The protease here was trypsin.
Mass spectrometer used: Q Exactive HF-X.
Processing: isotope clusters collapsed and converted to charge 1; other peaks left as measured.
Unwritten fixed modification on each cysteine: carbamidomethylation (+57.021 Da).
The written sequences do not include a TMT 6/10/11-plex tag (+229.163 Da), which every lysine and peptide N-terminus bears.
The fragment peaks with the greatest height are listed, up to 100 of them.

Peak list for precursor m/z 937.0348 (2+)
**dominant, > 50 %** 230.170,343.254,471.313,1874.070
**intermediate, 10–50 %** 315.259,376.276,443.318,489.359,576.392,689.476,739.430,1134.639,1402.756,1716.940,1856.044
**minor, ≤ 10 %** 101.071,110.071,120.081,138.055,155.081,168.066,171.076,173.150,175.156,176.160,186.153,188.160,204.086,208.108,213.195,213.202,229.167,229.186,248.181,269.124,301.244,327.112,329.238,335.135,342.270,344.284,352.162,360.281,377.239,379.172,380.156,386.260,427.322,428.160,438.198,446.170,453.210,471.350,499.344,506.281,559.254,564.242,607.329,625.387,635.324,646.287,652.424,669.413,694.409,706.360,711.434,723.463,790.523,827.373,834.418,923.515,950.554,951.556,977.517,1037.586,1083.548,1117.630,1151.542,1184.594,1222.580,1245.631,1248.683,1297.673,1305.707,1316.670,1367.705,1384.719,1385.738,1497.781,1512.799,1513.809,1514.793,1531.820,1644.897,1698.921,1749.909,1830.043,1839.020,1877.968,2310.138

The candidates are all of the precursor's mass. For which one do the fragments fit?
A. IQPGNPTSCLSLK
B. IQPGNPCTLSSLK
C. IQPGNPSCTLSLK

C = IQPGNPSCTLSLK.

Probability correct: 99%
Annotated peaks: Q immonium 101.071 | internal PG 155.081 | whole tag 230.170 | internal PGN 269.124 | a1 315.259 | b1 343.254 | y1 376.276 | a2 443.318 | internal PSCT 446.170 | internal PGNPS 453.210 | b2 471.313 | y2-18 471.350 | y2 489.359 | internal PSCTL 559.254 | y3 576.392 | b4 625.387 | internal PSCTLS 646.287 | y4 689.476 | a5 711.434 | b5 739.430 | y5 790.523 | b7 923.515 | y6 950.554 | y7 1037.586 | b8 1083.548 | y8 1134.639 | b9 1184.594 | y9 1248.683 | b10 1297.673 | y10 1305.707 | b11 1384.719 | y11-17 1385.738 | y11 1402.756 | b12 1497.781 | y12-18 1512.799